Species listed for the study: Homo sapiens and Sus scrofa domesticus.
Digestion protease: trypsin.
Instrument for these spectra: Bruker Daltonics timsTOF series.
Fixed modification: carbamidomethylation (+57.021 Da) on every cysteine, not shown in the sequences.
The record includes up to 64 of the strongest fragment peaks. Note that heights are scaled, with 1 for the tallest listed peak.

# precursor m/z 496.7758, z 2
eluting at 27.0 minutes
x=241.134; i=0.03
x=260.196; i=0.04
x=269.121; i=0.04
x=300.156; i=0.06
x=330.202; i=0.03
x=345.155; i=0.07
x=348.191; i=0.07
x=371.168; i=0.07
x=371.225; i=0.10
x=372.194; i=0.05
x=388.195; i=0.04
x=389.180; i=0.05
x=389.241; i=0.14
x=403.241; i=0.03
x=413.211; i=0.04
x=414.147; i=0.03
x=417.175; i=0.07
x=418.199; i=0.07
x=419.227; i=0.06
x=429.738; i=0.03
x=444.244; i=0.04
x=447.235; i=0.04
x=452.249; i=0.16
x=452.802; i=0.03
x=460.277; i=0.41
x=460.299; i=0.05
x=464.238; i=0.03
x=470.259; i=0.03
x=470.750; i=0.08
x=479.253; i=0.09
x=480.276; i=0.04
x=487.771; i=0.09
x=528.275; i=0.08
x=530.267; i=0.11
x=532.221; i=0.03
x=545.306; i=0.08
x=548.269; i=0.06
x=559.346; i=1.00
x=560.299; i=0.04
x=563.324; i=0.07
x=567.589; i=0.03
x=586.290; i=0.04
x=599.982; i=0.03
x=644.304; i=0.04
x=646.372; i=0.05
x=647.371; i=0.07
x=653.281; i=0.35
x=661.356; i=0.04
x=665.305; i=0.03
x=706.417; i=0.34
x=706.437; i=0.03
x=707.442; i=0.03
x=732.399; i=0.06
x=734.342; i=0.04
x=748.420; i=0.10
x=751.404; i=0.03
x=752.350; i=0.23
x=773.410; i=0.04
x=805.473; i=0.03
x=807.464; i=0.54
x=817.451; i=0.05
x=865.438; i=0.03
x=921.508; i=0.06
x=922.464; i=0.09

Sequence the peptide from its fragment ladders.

In neutral form, the 2+ precursor at m/z 496.7758 has a mass of 991.537 Da.

y ions: C-terminus first, starting mass water plus a proton (19.018):
y2 260.196: +241.178 = a gap that could be K + L/I
y3 389.241: +129.045 = E
y4 460.277: +71.036 = A
y5 559.346: +99.069 = V
y6 706.417: +147.071 = F
y7 807.464: +101.047 = T
y8 921.508: +114.044 = N
Final y -> MH+: 71.04 = A

Reading, N- to C-terminus: ANTFVAE[241.178 Da] (unresolved stretches are given as masses).

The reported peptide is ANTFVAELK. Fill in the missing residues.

LK accounts for the 241.178 gap (calc. 241.179).
Whole peptide: calculated 991.534 Da, measured 991.537.

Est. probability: 0.99
Interpreted peaks: 260.196 = y2; 300.156 = VAE internal; 348.191 = TFV internal; 389.241 = y3; 417.175 = b4-NH3; 419.227 = TFVA internal; 452.249 = y8-H2O++; 460.277 = y4; 487.771 = precursor-H2O++; 559.346 = y5; 706.417 = y6; 807.464 = y7; 921.508 = y8